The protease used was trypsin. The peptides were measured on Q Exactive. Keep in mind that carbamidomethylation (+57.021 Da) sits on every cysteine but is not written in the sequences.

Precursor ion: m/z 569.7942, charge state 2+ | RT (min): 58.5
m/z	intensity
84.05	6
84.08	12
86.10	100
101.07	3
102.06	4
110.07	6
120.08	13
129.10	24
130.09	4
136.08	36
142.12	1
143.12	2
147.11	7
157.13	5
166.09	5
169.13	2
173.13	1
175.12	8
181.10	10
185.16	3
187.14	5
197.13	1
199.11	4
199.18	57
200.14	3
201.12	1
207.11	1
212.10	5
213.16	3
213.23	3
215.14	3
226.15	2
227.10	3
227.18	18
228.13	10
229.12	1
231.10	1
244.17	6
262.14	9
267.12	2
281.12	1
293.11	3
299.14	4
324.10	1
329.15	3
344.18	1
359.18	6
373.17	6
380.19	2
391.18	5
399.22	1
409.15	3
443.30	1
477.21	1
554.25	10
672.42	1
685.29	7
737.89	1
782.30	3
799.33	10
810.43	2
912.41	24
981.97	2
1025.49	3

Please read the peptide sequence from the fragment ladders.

In neutral form, the 2+ precursor at m/z 569.7942 has a mass of 1137.574 Da.

Start at 19.018 (water plus a proton) and follow the y series from the C-terminus:
y1 147.11: +128.09 = K
y2 262.14: +115.03 = D
y3 391.18: +129.04 = E
y4 554.25: +163.07 = Y
y5 685.29: +131.04 = M
y6 799.33: +114.04 = N
y7 912.41: +113.08 = L/I
y8 1025.49: +113.08 = L/I
From the final y ion to the whole peptide (MH+): 113.09 = L/I

Sequence matched: LILNMYEDK (theoretical mass 1137.574 Da). The ladders do not distinguish L from I.

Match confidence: secure
Fragment assignments: 84.05 immonium E-H2O | 84.08 immonium K-NH3 | 86.10 immonium L/I | 102.06 immonium E | 129.10 y1-H2O | 130.09 y1-NH3 | 136.08 immonium Y | 147.11 y1 | 199.18 a2 | 200.14 int. LN-CO | 227.18 b2 | 228.13 int. LN | 262.14 y2 | 293.11 int. YE | 359.18 int. LNM | 373.17 y3-H2O | 391.18 y3 | 409.15 int. NMY | 554.25 y4 | 685.29 y5 | 782.30 y6-NH3 | 799.33 y6 | 912.41 y7 | 1025.49 y8